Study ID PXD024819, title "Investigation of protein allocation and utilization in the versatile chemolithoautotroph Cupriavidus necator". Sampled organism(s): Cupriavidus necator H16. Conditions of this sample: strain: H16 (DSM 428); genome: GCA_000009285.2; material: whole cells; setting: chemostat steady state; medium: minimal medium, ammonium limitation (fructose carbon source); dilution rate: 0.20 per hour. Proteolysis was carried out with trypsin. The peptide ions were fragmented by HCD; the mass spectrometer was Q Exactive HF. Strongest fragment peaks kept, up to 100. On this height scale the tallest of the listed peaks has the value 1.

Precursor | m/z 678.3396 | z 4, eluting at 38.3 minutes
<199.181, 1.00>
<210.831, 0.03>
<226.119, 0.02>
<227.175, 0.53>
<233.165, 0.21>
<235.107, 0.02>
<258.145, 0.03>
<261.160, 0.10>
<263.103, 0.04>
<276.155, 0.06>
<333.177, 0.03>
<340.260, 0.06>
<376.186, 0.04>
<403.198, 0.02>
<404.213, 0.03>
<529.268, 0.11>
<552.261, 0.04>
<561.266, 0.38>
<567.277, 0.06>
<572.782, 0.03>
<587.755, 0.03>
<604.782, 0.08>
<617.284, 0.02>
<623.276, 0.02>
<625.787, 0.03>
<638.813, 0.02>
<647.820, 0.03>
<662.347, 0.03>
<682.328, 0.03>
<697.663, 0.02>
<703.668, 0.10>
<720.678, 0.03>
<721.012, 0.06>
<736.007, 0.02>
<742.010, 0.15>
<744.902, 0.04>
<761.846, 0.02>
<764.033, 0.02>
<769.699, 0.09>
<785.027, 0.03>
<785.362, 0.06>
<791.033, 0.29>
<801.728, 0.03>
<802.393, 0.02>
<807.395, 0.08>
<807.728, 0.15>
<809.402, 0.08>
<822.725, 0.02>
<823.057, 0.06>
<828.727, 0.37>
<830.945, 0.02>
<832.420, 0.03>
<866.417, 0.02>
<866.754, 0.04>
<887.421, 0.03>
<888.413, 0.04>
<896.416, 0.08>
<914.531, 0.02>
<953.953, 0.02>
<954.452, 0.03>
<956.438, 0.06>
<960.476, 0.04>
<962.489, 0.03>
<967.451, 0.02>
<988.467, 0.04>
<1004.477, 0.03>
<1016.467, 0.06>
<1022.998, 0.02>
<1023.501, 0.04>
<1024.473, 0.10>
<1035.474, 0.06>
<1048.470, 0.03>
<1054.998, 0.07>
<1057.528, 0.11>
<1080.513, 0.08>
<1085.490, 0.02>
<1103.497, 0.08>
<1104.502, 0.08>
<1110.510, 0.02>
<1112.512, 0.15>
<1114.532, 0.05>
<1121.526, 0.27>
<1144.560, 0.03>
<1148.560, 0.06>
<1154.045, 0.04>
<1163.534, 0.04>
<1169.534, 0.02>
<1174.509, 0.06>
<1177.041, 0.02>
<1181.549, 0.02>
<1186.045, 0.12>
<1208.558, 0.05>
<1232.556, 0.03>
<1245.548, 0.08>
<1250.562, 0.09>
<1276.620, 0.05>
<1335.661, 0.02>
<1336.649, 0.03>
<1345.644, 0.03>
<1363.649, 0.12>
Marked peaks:
276.16,y2 +EK
662.35,y5 +TRE
896.42,y7 +SM(ox)
967.45,y8 +A
1024.47,y9 +G
1121.53,y10 +P
561.27,y10^2
1208.56,y11 +S
604.78,y11^2
761.85,y14^2 +GEQ
953.95,y17^2 +LRD
1004.48,y18^2 +T
1055.00,y19^2 +T
703.67,y19^3
1112.51,y20^2 +D
742.01,y20^3
1186.05,y21^2 +F
791.03,y21^3
828.73,y22^3 +I
866.42,y23^3 +I
227.18,b2 +LI
340.26,b3 +I
258.15,y2-H2O
832.42,y7-CH4SO
960.48,y9-CH4SO
1057.53,y10-CH4SO
1104.50,y10-NH3
529.27,y10-CH4SO^2
552.26,y10-H2O^2
572.78,y11-CH4SO^2
1023.00,y19-CH4SO^2
1080.51,y20-CH4SO^2
1154.05,y21-CH4SO^2
1177.04,y21-H2O^2
1144.56,b21-H2O^2
199.18,a2
226.12,int. PGA
233.17,int. IF-CO
235.11,int. FD-CO
261.16,int. IF
263.10,int. FD
376.19,int. IFD
866.75,y23^3 isotope
954.45,y17^2 isotope
1023.50,y19-CH4SO^2 isotope
Hits:
  LIIFDTTLRDGEQSPGASM(ox)TREEK (prob. 99%)
Chemical formula: C114H188N32O42S; Calculated mass: 2709.3280 Da; Precursor mass error: +0.5 ppm; Cleavages seen: 15 of 23; Order not shown by the fragments: L8-D10, G11-Q13, S18-M19, T20-E22, E23-K24